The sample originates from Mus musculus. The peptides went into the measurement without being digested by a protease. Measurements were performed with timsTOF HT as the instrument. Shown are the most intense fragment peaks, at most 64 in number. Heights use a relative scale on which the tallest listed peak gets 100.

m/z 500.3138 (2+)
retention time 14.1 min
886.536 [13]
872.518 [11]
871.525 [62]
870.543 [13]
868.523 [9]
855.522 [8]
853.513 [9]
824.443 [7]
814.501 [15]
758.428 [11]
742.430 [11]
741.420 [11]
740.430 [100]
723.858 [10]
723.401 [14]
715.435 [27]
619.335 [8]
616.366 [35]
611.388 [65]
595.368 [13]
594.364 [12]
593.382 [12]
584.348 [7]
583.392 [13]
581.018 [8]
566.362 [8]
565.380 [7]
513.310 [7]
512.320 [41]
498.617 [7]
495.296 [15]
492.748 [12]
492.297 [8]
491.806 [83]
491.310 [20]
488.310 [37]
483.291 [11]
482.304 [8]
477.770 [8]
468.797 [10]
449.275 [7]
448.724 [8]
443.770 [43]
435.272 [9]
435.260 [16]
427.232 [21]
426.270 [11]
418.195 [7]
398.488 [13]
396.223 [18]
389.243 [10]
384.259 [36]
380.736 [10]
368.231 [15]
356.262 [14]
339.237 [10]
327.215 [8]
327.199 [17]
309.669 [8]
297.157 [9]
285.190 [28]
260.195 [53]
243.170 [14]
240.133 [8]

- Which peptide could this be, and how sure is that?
  KGVVQVEKI, probability 99%

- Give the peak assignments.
  740.430: b7 | 491.806: parent-NH3^2 | 611.388: b6 | 871.525: y8 | 260.195: y2 | 512.320: b5 | 488.310: y4 | 384.259: b4 | 616.366: y5 | 285.190: b3 | 715.435: y6 | 491.310: parent-H2O^2 | 814.501: y7 | 495.296: b5-NH3 | 243.170: y2-NH3 | 723.401: b7-NH3 | 583.392: a6 | 594.364: b6-NH3 | 593.382: b6-H2O | 426.270: int(VVQV) | 389.243: y3 | 868.523: b8 | 853.513: y8-H2O

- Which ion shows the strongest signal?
  m/z 740.430 represents b7, namely the first 7 residues (KGVVQVE), charge 1+.

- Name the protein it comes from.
  Nucleolar GTP-binding protein 2 (Gnl2, Q99LH1), residues 379 to 387.